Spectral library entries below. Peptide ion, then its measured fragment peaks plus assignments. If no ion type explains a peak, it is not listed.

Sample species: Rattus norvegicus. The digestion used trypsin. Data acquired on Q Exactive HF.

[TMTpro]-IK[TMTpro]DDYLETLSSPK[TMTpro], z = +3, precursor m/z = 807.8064
x=305.215 y=0.17 <cleaved tag>
x=418.299 y=0.13 <b1>
x=451.320 y=0.33 <y1>
x=548.373 y=1.00 <y2>
x=635.405 y=0.29 <y3>
x=722.437 y=0.51 <y4>
x=835.521 y=0.16 <y5>
x=936.571 y=0.16 <y6>
x=965.628 y=0.19 <b3>
x=1065.612 y=0.14 <y7>
x=1080.655 y=0.63 <b4>
x=1243.719 y=0.37 <b5>
x=1328.813 y=0.11 <a6>
x=1356.803 y=0.37 <b6>
x=1485.846 y=0.75 <b7>
x=1558.896 y=0.10 <a8>
x=1568.882 y=0.46 <b8-H2O>
x=1586.894 y=0.54 <b8>
x=1681.967 y=0.15 <b9-H2O>
x=1699.977 y=0.21 <b9>
x=1769.000 y=0.18 <b10-H2O>
x=1787.009 y=0.17 <b10>
x=1856.032 y=0.11 <b11-H2O>
x=2421.400 y=0.42 <parent>
Assignment confidence: almost certain

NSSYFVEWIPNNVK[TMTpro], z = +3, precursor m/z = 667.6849
x=120.081 y=0.08 <immonium F>
x=136.076 y=0.09 <immonium Y>
x=159.092 y=0.32 <immonium W>
x=174.087 y=0.07 <a2>
x=184.108 y=0.06 <int. PN-CO>
x=202.082 y=0.16 <b2>
x=212.103 y=0.28 <int. PN>
x=229.093 y=0.05 <int. NN>
x=271.104 y=0.13 <b3-H2O>
x=298.119 y=0.05 <int. EW-H2O>
x=305.215 y=0.07 <cleaved tag>
x=311.139 y=0.05 <int. YF>
x=316.129 y=0.06 <int. EW>
x=326.147 y=0.28 <int. PNN>
x=376.187 y=0.07 <int. FVE>
x=398.171 y=0.05 <int. SYF>
x=415.198 y=0.05 <int. VEW>
x=425.215 y=0.07 <int. PNNV>
x=434.168 y=0.09 <b4-H2O>
x=451.320 y=1.00 <y1>
x=550.389 y=0.26 <y2>
x=599.247 y=0.05 <b5>
x=647.405 y=0.05 <y3-NH3>
x=664.432 y=0.31 <y3>
x=761.448 y=0.10 <y4-NH3>
x=778.475 y=0.22 <y4>
x=810.332 y=0.05 <b7-NH3>
x=858.501 y=0.23 <y5-NH3>
x=875.527 y=0.83 <y5>
Assignment confidence: almost certain